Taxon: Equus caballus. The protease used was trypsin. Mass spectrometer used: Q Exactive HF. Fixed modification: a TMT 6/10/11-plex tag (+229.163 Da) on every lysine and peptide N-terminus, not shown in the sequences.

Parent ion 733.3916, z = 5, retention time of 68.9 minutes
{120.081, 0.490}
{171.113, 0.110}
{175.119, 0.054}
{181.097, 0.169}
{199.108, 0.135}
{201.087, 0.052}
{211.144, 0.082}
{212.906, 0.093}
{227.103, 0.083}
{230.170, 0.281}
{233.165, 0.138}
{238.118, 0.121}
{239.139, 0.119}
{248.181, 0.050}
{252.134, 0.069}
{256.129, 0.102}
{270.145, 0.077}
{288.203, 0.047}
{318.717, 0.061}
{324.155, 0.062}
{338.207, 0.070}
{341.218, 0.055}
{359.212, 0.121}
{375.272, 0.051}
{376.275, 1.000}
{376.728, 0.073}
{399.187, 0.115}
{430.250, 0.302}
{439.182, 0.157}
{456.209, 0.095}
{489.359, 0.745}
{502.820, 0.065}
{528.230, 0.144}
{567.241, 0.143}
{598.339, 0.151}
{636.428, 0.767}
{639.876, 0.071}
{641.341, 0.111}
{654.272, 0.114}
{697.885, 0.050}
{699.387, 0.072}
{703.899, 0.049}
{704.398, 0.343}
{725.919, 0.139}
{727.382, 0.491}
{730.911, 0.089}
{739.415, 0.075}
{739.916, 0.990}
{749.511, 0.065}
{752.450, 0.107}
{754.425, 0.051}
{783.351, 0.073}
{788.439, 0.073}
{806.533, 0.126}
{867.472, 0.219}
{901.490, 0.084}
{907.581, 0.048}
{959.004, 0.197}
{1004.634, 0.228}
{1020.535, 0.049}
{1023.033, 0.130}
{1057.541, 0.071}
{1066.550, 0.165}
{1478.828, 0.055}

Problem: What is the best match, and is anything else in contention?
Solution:
1. EAPAEPPKEAPPEDQSPTAEEPTGIFLK	0.99

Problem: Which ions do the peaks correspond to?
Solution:
immonium F 120.081
internal-GI 171.113
internal-PT-H2O 181.097
internal-PT 199.108
internal-AE 201.087
internal-EP 227.103
cleaved tag 230.170
internal-PTG-H2O 238.118
internal-PTA-H2O 252.134
internal-PTG 256.129
internal-PTA 270.145
y3²⁺ 318.717
internal-EPP 324.155
b1 359.212
y1 376.275
internal-PTAE 399.187
b2 430.250
internal-PPED 439.182
y2 489.359
y7²⁺ 502.820
internal-PTAEE 528.230
internal-PPEDQ 567.241
b4 598.339
y3 636.428
b8²⁺ 639.876
internal-PPEDQS 654.272
a5 699.387
b9²⁺ 704.398
b5 727.382
b10-H2O²⁺ 730.911
b10²⁺ 739.916
y4 749.511
internal-PPKEA 752.450
b11²⁺ 788.439
y5 806.533
b13²⁺ 901.490
y6 907.581
b14²⁺ 959.004
y7 1004.634
b15²⁺ 1023.033
b16-H2O²⁺ 1057.541
b16²⁺ 1066.550
b10 1478.828

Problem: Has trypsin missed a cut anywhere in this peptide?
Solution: 1, namely after K8.